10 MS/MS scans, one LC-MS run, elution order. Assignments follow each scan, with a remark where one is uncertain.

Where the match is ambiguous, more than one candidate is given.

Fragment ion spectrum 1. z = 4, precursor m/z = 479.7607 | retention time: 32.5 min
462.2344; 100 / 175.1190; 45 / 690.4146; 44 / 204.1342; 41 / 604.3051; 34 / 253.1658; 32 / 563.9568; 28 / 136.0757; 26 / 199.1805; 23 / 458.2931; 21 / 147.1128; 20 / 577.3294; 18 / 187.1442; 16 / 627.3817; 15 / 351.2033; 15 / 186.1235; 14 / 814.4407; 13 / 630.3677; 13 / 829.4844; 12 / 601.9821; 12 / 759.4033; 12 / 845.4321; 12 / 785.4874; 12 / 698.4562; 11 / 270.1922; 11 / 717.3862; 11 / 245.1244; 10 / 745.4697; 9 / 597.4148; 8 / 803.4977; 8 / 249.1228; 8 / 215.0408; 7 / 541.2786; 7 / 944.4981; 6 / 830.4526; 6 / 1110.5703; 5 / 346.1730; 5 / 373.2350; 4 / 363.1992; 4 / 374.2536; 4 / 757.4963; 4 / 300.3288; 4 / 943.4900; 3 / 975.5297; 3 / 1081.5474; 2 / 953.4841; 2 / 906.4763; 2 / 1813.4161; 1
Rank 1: LLGDEEKRPFVEEAKR [0.90]
Formula: C84H138N24O27 | Order taken from the database: G3-D4, K7-R8, P9-E13, A14-K15
Peaks accounted for: y1 (175.1190) | a2 (199.1805) | y3 (374.2536) | y14^3 (563.9568) | y10^2 (630.3677) | y12^2 (759.4033) | y14^2 (845.4321) | y8 (975.5297)

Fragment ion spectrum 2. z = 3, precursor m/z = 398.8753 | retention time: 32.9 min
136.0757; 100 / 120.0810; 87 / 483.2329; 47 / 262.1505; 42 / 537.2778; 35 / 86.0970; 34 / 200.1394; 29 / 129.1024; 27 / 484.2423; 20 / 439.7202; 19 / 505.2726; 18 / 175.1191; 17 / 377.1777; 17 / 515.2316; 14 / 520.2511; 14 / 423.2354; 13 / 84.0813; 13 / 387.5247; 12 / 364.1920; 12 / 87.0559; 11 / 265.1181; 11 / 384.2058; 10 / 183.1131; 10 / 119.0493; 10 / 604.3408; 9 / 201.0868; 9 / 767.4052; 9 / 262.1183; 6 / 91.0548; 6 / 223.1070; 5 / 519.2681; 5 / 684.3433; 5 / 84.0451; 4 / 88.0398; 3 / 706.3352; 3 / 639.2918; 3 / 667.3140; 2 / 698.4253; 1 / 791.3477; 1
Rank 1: NLAEYVKDSR [0.99]
Formula: C51H83N15O18 | Order taken from the database: N1-L2, A3-E4
Peaks accounted for: immonium E-H2O (84.0451) | immonium K-NH3 (84.0813) | immonium L/I (86.0970) | a1 (87.0559) | immonium D (88.0398) | immonium Y (136.0757) | y1 (175.1191) | a2 (200.1394) | int AE (201.0868) | y2 (262.1505) | y3 (377.1777) | y6^2 (384.2058) | y7-H2O^2 (439.7202) | y8^2 (484.2423) | y4 (505.2726) | y5 (604.3408) | y6 (767.4052)

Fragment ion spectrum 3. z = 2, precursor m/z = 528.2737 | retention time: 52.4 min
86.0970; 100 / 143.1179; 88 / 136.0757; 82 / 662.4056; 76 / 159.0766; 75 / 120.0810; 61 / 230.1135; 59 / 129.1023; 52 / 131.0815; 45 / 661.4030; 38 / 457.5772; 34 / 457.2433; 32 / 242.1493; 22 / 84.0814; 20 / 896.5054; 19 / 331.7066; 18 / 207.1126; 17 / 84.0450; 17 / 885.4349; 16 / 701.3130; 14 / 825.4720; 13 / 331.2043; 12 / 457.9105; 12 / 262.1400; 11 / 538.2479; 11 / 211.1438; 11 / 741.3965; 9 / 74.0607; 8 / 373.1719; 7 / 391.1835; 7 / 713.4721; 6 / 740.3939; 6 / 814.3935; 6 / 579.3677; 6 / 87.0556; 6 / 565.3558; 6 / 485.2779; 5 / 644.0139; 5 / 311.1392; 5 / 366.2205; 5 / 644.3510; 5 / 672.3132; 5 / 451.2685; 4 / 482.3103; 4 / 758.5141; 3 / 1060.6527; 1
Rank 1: AVALYFEDK [0.99]
Formula: C50H74N10O15 | Order taken from the database: A1-V2, D8-K9
Peaks accounted for: immonium E-H2O (84.0450) | immonium K-NH3 (84.0814) | immonium L/I (86.0970) | immonium F (120.0810) | y1-H2O (129.1023) | immonium Y (136.0757) | a2 (143.1179) | b3 (242.1493) | y2 (262.1400) | int YF (311.1392) | y3-H2O (373.1719) | y3 (391.1835) | y4 (538.2479) | y5 (701.3130) | y6 (814.3935) | y7 (885.4349)

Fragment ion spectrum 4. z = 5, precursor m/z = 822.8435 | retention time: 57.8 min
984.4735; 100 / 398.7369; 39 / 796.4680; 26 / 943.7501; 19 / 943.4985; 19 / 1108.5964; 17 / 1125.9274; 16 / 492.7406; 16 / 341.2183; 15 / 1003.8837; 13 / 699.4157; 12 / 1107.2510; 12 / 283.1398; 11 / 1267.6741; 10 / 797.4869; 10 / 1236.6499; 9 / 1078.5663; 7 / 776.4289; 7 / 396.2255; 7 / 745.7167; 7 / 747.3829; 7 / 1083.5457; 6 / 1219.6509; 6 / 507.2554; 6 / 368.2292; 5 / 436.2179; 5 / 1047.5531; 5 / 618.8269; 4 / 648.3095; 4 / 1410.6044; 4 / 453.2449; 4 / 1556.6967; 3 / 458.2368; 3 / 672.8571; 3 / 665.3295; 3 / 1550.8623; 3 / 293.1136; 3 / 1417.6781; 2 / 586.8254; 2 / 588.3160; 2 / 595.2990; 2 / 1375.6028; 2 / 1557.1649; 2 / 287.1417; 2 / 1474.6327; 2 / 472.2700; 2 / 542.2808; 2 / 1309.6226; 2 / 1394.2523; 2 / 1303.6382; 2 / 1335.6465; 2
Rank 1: VLQPANLGPTLTPHHPPALPSKLPAEVNHVPSGPSTPADR [0.60] / none of these [0.40]
Peaks accounted for: int PAN (283.1398) | b3 (341.2183) | int PANL (396.2255) | int PANLG (453.2449) | y4 (458.2368) | y10^2 (492.7406) | y11^2 (542.2808) | int PAEVNH (648.3095) | b8-NH3 (776.4289) | y10 (984.4735) | y21^2 (1078.5663) | y11 (1083.5457) | y25^2 (1267.6741)

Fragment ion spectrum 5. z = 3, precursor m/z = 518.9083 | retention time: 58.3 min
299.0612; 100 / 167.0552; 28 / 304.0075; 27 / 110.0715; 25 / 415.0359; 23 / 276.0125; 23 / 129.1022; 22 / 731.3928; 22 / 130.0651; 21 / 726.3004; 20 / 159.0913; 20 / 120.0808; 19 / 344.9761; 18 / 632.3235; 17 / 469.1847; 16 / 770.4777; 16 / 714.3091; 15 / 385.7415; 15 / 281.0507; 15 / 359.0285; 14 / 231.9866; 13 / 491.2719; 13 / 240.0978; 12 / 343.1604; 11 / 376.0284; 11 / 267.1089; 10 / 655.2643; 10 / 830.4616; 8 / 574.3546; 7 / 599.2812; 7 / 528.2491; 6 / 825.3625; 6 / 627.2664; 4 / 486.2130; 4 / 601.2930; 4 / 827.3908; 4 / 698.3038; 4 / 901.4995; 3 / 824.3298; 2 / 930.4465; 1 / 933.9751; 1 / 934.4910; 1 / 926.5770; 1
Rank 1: EQLDNQLDAYMSK [0.90]
Formula: C65H103N17O25S | Order taken from the database: E1-D4, N5-Q6, Y10-K13
Peaks accounted for: y1-H2O (129.1022) | b2-H2O (240.0978) | b4-NH3 (469.1847) | b4 (486.2130) | y4 (528.2491) | y5 (599.2812) | y6 (714.3091) | y7 (827.3908)

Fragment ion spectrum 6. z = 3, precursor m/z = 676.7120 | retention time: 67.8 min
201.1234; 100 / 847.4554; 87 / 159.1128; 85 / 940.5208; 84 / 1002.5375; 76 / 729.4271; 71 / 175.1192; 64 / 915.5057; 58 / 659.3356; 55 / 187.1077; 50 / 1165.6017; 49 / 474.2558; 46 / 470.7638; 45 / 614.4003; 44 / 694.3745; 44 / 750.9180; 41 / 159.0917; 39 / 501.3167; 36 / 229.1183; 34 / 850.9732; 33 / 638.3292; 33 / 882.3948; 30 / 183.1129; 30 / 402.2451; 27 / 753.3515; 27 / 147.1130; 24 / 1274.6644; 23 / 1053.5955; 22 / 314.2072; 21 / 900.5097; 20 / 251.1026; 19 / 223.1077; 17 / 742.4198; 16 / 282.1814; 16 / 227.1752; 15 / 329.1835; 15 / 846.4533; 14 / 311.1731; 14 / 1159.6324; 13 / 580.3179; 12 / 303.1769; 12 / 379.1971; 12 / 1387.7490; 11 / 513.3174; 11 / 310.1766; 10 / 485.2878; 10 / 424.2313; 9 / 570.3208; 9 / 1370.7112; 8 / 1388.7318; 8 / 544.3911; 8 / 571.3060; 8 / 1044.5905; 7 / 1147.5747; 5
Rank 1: EVVSLLLDDEELEKKLR [0.99]
Formula: C89H154N22O31 | Order taken from the database: E1-V2, S4-L5, D9-E13, K14-L16
Peaks accounted for: y1 (175.1192) | a2 (201.1234) | b2 (229.1183) | b3-H2O (310.1766) | int SLL (314.2072) | y4 (544.3911) | y9^2 (580.3179) | y11^2 (694.3745) | y12^2 (750.9180) | y14^2 (850.9732) | y15^2 (900.5097) | y9 (1159.6324) | y10 (1274.6644) | y11-NH3 (1370.7112) | y11 (1387.7490)
Likely co-fragmented peptide: SVYSWDIVVQR, 2+, precursor 676.35. Ions: b2 (187.1077) | y2 (303.1769) | y3 (402.2451) | y4 (501.3167) | y5 (614.4003) | y6 (729.4271) | y7 (915.5057) | y8 (1002.5375) | y9 (1165.6017)

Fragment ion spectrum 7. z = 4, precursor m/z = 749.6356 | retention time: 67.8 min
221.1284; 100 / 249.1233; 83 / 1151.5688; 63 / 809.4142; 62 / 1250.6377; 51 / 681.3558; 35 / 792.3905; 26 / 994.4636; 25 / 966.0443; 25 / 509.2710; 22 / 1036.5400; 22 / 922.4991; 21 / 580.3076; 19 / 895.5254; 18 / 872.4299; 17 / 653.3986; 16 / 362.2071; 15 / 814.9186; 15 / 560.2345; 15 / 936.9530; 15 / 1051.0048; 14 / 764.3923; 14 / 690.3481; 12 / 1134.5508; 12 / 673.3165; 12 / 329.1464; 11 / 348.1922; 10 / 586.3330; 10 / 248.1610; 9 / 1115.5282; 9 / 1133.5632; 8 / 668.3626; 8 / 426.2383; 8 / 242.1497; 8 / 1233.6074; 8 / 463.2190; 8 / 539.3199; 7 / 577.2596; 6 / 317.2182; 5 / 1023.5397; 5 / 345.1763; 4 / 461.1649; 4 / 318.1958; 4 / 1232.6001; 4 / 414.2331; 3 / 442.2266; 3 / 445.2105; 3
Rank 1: KVPGVTAIELDEDTGTFRIYGESAEAVK [0.90]
Formula: C132H211N33O46 | Order taken from the database: K1-A7, G15-E25, A26-K28
Peaks accounted for: y3 (317.2182) | b7-H2O^2 (318.1958) | b7 (653.3986) | y14^2 (764.3923) | y15^2 (814.9186) | y16^2 (872.4299) | b9 (895.5254) | y17^2 (936.9530) | y18^2 (994.4636) | y19^2 (1051.0048) | y20^2 (1115.5282)

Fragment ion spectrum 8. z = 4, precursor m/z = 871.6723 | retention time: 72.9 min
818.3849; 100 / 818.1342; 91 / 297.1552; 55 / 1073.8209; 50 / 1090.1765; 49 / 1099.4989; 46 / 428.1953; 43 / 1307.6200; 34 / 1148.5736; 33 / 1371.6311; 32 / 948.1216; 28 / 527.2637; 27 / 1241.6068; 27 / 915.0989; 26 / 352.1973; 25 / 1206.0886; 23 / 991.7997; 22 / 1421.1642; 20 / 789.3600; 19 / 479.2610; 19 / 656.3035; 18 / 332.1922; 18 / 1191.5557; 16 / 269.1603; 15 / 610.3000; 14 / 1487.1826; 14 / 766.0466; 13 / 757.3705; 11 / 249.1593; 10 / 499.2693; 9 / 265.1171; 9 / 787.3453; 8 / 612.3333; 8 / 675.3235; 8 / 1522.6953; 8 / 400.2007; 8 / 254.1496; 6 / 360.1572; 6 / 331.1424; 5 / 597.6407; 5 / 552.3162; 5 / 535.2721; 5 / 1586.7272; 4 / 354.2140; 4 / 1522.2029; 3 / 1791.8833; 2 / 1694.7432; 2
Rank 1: SKPGAAMVEMADGYAVDRAITHLNNNFMFGQK [0.90]
Formula: C151H235N43O46S3 | Order taken from the database: S1-K2, P3-A5, A6-M7, E9-M10, G13-D17, R18-T21, H22-L23, G30-K32
Peaks accounted for: int PGAA (297.1552) | int GAAM (331.1424) | y3 (332.1922) | b4-H2O (352.1973) | int KPGA (354.2140) | int MVE (360.1572) | int PGAAM (428.1953) | y4 (479.2610) | int PGAAMV (527.2637) | y15^3 (597.6407) | y5 (610.3000) | y11^2 (675.3235) | y6 (757.3705) | y20^3 (766.0466) | y30^3 (1090.1765) | y9 (1099.4989) | y20^2 (1148.5736) | y21^2 (1206.0886) | y22^2 (1241.6068) | y24^2 (1371.6311) | y25^2 (1421.1642) | y27^2 (1522.2029) | y27^2 iso1 (1522.6953)

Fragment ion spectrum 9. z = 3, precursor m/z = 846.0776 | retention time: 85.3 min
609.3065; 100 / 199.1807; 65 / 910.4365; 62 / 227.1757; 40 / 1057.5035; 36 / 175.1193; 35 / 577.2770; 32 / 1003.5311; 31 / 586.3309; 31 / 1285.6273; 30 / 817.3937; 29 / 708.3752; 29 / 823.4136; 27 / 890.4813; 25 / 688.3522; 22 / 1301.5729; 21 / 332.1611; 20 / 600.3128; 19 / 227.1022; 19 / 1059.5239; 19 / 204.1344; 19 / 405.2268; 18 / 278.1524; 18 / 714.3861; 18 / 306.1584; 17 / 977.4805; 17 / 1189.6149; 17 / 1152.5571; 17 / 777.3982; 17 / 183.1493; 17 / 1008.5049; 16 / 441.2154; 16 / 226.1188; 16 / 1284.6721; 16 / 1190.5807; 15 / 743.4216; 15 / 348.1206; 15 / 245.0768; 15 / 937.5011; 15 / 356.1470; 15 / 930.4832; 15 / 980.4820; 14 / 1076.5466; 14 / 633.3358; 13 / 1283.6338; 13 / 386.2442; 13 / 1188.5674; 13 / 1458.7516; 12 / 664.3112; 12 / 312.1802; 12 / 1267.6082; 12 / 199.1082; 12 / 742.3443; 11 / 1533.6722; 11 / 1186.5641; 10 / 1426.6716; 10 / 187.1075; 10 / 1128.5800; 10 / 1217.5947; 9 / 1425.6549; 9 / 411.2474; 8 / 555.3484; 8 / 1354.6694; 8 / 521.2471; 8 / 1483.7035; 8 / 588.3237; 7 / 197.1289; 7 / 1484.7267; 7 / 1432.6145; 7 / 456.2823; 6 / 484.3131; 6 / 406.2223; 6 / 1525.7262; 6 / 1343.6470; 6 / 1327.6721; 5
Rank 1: IIKEMQFITMDEFSDVPAYMK [0.99]
Formula: C115H178N24O34S3 | Order taken from the database: K3-E4, M5-F7, D11-E12, S14-D15, P17-A18, M20-K21
Peaks accounted for: a2 (199.1807) | b2 (227.1757) | y2 (278.1524) | int PAY (332.1611) | int TMD (348.1206) | y3 (441.2154) | b4 (484.3131) | y5 (609.3065) | y6 (708.3752) | b7 (890.4813) | y8 (910.4365) | y9 (1057.5035) | y11 (1301.5729) | y12 (1432.6145) | y13 (1533.6722)
Likely co-fragmented peptide: KDVLVATDVASKGLDFPAIQHVINYDMPEEIENYVHR, 5+, precursor 846.03. Ions: y1 (175.1193) | y2 (312.1802) | y3 (411.2474) | b4 (456.2823) | b5 (555.3484) | y5 (688.3522) | y6 (817.3937) | y7 (930.4832) | y8 (1059.5239) | y9 (1188.5674)

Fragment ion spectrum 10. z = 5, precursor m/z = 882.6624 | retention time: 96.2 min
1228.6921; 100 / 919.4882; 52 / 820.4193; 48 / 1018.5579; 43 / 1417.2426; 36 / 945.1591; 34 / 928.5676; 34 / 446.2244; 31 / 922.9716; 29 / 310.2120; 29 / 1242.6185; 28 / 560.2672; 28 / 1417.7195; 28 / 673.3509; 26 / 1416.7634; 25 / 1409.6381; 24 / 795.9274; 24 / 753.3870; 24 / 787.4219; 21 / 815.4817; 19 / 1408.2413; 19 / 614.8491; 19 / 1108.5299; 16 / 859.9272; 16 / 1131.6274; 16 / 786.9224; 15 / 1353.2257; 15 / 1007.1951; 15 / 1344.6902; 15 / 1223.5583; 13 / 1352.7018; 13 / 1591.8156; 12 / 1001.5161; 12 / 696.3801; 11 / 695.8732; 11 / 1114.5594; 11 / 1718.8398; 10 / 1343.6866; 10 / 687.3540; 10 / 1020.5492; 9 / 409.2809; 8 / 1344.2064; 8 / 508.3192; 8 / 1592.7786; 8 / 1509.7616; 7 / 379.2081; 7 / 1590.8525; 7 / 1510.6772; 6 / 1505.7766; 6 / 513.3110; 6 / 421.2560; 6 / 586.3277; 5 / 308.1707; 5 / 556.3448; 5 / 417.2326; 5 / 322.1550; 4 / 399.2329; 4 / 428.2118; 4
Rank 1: QIIDQDKHALLDVTPNAVDRLNYAQWYPIVVFLNPDSK [0.90]
Formula: C202H310N52O59 | Order taken from the database: Q1-D12, V13-T14, P15-A24, Q25-W26, P35-K38
Peaks accounted for: int PIV (310.2120) | int PIVV (409.2809) | y4-H2O (428.2118) | y4 (446.2244) | int PIVVF (556.3448) | y5 (560.2672) | y11^2 (614.8491) | y6 (673.3509) | b12-NH3^2 (687.3540) | b12^2 (695.8732) | y12^2 (696.3801) | b14-H2O^2 (786.9224) | b14-NH3^2 (787.4219) | b14^2 (795.9274) | y7 (820.4193) | y8 (919.4882) | y26^3 (1007.1951) | y9 (1018.5579) | y10 (1131.6274) | y11 (1228.6921) | b24-H2O^2 (1343.6866) | b24-NH3^2 (1344.2064) | b24^2 (1352.7018) | b26^2 (1509.7616) | b14 (1590.8525)

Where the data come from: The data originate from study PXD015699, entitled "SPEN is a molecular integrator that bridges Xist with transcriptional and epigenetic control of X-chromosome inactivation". Taxonomy: Mus musculus. Conditions of this sample: material: nuclear extract; extract: GFP-trap immunoprecipitate. Proteins were digested with trypsin. Measured on Q Exactive HF-X (HCD).